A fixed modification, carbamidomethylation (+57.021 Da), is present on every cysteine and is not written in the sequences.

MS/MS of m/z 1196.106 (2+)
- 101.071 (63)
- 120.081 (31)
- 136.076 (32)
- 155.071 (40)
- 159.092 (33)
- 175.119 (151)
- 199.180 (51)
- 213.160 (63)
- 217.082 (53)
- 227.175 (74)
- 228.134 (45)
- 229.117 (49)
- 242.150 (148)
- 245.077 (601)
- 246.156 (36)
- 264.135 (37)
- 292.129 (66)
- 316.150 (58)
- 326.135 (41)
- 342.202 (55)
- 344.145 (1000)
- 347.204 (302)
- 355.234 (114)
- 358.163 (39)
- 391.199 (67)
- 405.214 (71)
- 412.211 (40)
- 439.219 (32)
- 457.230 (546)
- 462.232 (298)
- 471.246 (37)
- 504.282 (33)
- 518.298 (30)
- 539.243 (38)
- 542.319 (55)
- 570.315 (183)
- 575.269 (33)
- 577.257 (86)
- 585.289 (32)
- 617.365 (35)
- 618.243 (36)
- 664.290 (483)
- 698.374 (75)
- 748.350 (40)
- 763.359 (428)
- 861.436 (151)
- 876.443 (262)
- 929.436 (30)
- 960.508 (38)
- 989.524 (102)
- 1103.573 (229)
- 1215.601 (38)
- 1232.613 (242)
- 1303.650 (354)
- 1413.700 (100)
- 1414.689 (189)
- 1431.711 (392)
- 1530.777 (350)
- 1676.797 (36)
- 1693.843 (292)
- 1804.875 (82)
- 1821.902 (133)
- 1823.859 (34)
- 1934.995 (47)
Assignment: DEVLLQYVQAENLIVSDDTAR
Estimated probability: 0.99
Other possibilities: -
Mods: none
Chemical formula: C103H167N27O38
Intensity explained: 94%
Bonds covered: 19 of 20
Observed mass: 2390.197 Da
Fragment assignments:
- 101.071 (63) <imm. Q>
- 120.081 (31) <unassigned>
- 136.076 (32) <imm. Y>
- 155.071 (40) <unassigned>
- 159.092 (33) <unassigned>
- 175.119 (151) <y1+>
- 199.180 (51) <internal-LL-CO>
- 213.160 (63) <internal-VL>
- 217.082 (53) <a2+>
- 227.175 (74) <internal-LL>
- 228.134 (45) <internal-VQ>
- 229.117 (49) <internal-EV>
- 242.150 (148) <internal-LQ>
- 245.077 (601) <b2+>
- 246.156 (36) <y2+>
- 264.135 (37) <internal-QY-CO>
- 292.129 (66) <internal-QY>
- 316.150 (58) <a3+>
- 326.135 (41) <b3-H2O+>
- 342.202 (55) <internal-EVL>
- 344.145 (1000) <b3+>
- 347.204 (302) <y3+>
- 355.234 (114) <internal-LLQ>
- 358.163 (39) <unassigned>
- 391.199 (67) <internal-QYV>
- 405.214 (71) <internal-LQY>
- 412.211 (40) <unassigned>
- 439.219 (32) <b4-H2O+>
- 457.230 (546) <b4+>
- 462.232 (298) <y4+>
- 471.246 (37) <unassigned>
- 504.282 (33) <internal-LQYV>
- 518.298 (30) <internal-LLQY>
- 539.243 (38) <unassigned>
- 542.319 (55) <a5+>
- 570.315 (183) <b5+>
- 575.269 (33) <unassigned>
- 577.257 (86) <y5+>
- 585.289 (32) <unassigned>
- 617.365 (35) <unassigned>
- 618.243 (36) <unassigned>
- 664.290 (483) <y6+>
- 698.374 (75) <b6+>
- 748.350 (40) <unassigned>
- 763.359 (428) <y7+>
- 861.436 (151) <b7+>
- 876.443 (262) <y8+>
- 929.436 (30) <unassigned>
- 960.508 (38) <b8+>
- 989.524 (102) <y9+>
- 1103.573 (229) <y10+>
- 1215.601 (38) <unassigned>
- 1232.613 (242) <y11+>
- 1303.650 (354) <y12+>
- 1413.700 (100) <y13-H2O+>
- 1414.689 (189) <y13-NH3+>
- 1431.711 (392) <y13+>
- 1530.777 (350) <y14+>
- 1676.797 (36) <unassigned>
- 1693.843 (292) <y15+>
- 1804.875 (82) <y16-NH3+>
- 1821.902 (133) <y16+>
- 1823.859 (34) <unassigned>
- 1934.995 (47) <y17+>

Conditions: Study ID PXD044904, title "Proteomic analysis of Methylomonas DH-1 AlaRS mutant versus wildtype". Source organism: Methylomonas sp. Recorded for this sample: strain: DH-1; material: cells; medium: nitrate mineral salts medium with 20% methane. Proteins were cut into peptides with trypsin. Peptides were fragmented with HCD and the spectra were recorded on Q Exactive Plus.